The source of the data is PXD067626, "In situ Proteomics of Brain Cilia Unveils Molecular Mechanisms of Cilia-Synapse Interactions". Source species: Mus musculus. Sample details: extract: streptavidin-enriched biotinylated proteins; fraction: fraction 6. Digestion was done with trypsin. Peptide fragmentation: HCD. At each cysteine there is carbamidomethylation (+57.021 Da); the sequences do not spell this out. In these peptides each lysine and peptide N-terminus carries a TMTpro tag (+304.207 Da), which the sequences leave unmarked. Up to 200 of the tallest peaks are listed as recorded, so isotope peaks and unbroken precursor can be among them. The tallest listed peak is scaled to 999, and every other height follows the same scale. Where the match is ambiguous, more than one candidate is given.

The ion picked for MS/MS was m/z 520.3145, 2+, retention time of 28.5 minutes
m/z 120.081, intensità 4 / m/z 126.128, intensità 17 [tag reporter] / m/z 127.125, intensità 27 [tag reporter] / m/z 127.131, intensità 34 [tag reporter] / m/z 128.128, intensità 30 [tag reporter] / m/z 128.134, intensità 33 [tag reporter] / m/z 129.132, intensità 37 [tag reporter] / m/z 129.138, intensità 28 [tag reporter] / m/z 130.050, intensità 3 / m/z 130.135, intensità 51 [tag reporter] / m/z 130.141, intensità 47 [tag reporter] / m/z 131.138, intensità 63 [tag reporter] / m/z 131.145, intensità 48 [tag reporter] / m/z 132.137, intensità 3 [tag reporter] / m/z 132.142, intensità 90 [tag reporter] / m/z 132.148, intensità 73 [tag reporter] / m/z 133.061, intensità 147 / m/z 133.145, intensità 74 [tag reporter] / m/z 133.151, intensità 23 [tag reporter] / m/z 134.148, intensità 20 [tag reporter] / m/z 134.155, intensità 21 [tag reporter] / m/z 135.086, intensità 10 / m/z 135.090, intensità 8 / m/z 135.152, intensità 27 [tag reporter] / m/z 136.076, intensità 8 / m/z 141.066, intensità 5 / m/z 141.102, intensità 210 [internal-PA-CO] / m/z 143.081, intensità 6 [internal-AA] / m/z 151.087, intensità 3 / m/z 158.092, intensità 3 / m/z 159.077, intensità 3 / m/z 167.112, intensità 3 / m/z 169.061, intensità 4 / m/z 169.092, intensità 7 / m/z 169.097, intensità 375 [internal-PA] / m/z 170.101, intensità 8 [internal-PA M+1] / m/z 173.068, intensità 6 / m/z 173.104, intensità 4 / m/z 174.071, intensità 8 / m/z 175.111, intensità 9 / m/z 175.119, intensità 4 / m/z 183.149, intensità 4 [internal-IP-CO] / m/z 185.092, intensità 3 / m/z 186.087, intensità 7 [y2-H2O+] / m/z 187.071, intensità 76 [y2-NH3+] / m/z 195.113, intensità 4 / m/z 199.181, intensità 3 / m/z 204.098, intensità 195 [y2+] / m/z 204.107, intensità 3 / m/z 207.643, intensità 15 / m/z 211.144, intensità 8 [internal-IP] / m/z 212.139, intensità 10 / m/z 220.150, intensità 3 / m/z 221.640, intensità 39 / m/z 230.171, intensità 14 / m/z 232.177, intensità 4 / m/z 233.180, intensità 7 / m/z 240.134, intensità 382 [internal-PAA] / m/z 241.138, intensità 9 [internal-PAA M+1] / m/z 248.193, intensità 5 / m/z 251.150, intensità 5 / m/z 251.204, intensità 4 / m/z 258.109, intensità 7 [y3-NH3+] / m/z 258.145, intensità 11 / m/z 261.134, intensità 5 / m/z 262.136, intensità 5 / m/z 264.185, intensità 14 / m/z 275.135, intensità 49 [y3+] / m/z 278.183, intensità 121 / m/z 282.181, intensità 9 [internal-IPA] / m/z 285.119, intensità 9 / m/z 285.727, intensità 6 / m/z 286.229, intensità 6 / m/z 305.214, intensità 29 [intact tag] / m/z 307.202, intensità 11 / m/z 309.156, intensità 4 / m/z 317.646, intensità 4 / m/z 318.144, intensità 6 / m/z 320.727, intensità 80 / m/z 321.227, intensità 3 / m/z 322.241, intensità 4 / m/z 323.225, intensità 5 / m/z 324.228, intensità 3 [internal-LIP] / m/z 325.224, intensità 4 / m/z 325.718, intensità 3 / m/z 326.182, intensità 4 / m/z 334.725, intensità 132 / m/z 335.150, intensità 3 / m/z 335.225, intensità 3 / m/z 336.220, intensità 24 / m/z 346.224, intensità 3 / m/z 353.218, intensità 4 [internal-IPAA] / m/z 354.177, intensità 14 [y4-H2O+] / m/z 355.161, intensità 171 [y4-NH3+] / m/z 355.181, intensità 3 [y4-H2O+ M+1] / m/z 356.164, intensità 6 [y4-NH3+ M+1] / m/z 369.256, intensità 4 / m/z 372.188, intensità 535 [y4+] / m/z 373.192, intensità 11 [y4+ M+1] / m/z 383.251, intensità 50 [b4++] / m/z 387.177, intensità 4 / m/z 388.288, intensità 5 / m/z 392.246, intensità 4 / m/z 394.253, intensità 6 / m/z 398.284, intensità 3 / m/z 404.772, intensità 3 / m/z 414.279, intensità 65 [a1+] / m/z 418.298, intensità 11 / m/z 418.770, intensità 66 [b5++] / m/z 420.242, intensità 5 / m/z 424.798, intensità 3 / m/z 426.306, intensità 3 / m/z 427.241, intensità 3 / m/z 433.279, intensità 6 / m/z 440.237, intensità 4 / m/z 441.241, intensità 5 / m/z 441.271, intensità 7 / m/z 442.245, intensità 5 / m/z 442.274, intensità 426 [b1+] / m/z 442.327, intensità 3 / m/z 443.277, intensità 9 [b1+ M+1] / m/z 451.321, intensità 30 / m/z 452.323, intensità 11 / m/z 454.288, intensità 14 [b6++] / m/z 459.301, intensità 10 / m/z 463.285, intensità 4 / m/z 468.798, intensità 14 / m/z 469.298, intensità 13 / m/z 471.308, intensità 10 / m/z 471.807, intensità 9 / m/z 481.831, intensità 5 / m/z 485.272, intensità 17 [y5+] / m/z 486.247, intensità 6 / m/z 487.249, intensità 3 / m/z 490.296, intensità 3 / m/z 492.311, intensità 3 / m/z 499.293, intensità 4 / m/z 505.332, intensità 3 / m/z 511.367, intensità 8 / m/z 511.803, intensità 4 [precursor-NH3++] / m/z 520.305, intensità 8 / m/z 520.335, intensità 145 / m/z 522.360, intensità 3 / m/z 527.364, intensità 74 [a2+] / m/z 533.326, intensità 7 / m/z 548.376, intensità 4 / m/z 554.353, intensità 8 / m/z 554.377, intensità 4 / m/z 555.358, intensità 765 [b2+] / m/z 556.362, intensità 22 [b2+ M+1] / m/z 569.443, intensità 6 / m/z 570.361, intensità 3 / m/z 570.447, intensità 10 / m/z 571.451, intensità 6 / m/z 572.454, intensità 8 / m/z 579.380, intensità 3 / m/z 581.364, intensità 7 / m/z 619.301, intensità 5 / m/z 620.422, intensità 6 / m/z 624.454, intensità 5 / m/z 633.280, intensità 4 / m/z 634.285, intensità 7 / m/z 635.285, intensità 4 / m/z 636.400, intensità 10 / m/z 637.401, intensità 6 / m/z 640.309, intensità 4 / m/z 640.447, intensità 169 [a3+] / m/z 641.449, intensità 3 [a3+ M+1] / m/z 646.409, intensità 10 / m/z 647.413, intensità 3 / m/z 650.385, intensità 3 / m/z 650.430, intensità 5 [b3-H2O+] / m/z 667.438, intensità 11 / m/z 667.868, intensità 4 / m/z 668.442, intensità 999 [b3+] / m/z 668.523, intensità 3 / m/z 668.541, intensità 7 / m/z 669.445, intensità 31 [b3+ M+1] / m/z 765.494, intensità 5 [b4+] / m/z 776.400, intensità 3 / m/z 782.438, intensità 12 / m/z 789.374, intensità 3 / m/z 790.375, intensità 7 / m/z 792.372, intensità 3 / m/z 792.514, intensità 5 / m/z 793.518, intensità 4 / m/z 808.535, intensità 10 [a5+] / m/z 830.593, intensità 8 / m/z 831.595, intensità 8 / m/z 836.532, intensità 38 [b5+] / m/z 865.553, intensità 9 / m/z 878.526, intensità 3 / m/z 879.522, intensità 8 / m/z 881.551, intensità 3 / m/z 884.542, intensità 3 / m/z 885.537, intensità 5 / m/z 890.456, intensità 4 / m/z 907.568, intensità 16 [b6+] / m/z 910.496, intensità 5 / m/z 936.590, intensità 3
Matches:
1. HLIPAAN (prob. 0.99)
Elemental formula: C41[13C]7H79N11[15N]2O12
Cleavages seen: 6 of 6
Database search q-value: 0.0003
Protein: 14-3-3 protein epsilon (Ywhae, P62259)
Position in protein: 107-113
Organism: Mus musculus
Measured neutral mass: 1038.614 Da
Termini: one end was not made by the enzyme
Order taken from the database: none